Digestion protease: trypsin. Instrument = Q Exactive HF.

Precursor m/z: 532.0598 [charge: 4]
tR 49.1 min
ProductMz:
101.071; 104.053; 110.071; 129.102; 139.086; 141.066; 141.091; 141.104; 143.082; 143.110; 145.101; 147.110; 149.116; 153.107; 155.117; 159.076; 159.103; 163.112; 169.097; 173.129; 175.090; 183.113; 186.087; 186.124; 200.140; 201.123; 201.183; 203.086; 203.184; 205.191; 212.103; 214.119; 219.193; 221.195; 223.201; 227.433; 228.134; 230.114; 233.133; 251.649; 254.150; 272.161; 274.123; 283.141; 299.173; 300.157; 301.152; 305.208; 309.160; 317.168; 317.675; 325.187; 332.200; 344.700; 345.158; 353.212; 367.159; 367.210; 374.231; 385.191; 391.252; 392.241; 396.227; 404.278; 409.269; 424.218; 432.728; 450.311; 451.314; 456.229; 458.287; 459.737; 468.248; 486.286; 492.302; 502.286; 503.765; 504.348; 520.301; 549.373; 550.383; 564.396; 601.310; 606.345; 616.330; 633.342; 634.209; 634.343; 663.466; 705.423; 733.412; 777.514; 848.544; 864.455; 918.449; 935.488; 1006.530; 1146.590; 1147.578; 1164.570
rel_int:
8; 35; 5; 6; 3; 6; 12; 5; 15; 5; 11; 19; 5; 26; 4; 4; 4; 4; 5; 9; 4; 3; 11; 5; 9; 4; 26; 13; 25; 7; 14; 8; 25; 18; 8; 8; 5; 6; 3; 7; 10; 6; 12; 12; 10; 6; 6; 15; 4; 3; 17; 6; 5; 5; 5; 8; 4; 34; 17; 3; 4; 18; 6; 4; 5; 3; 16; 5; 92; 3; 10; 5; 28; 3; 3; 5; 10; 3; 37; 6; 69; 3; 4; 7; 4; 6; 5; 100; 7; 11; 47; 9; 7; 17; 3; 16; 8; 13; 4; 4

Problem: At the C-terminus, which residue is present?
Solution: Lysine, written K.

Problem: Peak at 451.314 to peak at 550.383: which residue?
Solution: A gap of 99.069 fits valine (V), residue mass 99.068.

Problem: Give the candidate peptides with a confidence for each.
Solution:
1) [iTRAQ8plex]-SQNVMAAASIANIVK[iTRAQ8plex] (firm, 99%)

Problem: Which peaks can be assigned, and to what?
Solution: 101.071 [immonium Q], 104.053 [immonium M], 141.066 [internal-AS-H2O], 143.082 [internal-AA], 159.076 [internal-AS], 173.129 [internal-SI-CO], 175.090 [internal-MA-CO], 183.113 [internal-SI-H2O], 186.087 [internal-AN], 186.124 [internal-NV-CO], 200.140 [internal-NI-CO], 201.123 [internal-SI], 203.086 [internal-MA], 212.103 [internal-AAS-H2O], 214.119 [internal-NV], 228.134 [internal-NI], 230.114 [internal-AAS], 254.150 [internal-ASI-H2O], 272.161 [internal-ASI], 274.123 [internal-MAA], 299.173 [internal-IAN], 345.158 [internal-NVM], 392.241 [b1], 451.314 [y1], 492.302 [a2], 502.286 [b2-H2O], 520.301 [b2], 550.383 [y2], 606.345 [a3], 616.330 [b3-H2O], 634.343 [b3], 663.466 [y3], 733.412 [b4], 777.514 [y4], 848.544 [y5], 864.455 [b5], 918.449 [b6-NH3], 935.488 [b6], 1006.530 [b7], 1146.590 [b9-H2O], 1147.578 [b9-NH3]

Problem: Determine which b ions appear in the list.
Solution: b1, b2, b3, b4, b5, b6 and b7.

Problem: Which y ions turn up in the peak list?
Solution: y1, y2, y3, y4 and y5.

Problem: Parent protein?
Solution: T-complex protein 1 subunit alpha (TCP1, A0A452EVX4), residues 19 to 33 (other genes whose proteins hold it: 2).

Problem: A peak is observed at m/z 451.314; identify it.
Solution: m/z 451.314 = y1; the last residue (K), charge 1+.